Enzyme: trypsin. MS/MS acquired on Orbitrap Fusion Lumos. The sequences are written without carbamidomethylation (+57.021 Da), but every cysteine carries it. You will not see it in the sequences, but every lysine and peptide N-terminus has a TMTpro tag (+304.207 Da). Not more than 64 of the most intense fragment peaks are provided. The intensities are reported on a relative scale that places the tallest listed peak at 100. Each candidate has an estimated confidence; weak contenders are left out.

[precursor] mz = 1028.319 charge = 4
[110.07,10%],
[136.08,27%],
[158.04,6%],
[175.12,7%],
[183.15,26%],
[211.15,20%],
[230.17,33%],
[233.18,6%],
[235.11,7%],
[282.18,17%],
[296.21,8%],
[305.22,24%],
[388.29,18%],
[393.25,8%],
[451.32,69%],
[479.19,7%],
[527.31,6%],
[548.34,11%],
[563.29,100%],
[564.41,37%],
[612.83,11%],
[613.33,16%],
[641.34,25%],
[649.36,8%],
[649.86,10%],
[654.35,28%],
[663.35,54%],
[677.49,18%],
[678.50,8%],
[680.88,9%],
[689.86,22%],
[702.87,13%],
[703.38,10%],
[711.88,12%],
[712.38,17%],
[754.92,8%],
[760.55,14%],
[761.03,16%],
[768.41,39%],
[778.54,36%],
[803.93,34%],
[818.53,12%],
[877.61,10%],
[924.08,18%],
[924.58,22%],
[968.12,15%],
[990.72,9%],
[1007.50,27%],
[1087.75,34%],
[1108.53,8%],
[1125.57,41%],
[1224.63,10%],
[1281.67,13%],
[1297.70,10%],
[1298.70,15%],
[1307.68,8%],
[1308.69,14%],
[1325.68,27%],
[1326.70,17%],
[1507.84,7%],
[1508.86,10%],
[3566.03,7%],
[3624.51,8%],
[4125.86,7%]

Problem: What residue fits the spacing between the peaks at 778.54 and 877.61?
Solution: The gap is 99.07, which matches valine (V), residue mass 99.07.

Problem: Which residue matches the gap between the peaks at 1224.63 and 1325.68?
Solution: The residue mass of threonine (T) is 101.05, which matches the gap of 101.05.

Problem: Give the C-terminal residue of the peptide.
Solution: It is lysine (K).

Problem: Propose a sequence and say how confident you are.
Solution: {"SRPAMYDVTPIAYEDYSPDDKPLVTLIK": "high"}

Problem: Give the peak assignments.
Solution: y1 (451.32), y2 (564.41), y3 (677.49), y4 (778.54), y5 (877.61), y7 (1087.75), y11^2+ (924.08), b2 (548.34), b7 (1125.57), b7^2+ (563.29), b8 (1224.63), b8^2+ (612.83), b9 (1325.68), b9^2+ (663.35), b10^2+ (711.88), b11^2+ (768.41), b12^2+ (803.93), b15^2+ (1007.50), b7-NH3 (1108.53), b9-H2O (1307.68), b9-H2O^2+ (654.35), b10-H2O^2+ (702.87), a9 (1297.70), internal PI-CO (183.15), internal PI (211.15), internal AY (235.11), internal PIA (282.18), imm Y (136.08), whole tag (305.22), b8^2+ M+1 (613.33), b10^2+ M+1 (712.38), y11^2+ M+1 (924.58), a9 M+1 (1298.70)

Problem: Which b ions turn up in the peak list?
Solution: b2, b7, b8, b9, b10, b11, b12 and b15.

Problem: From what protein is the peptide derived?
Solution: Delta and Notch-like epidermal growth factor-related receptor (Dner, Q8JZM4), residues 706 to 733.

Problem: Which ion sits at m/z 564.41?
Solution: mz=564.41; ion=y2; description=the last 2 residues (IK), charge 1+

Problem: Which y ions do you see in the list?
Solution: y1, y2, y3, y4, y5, y7 and y11.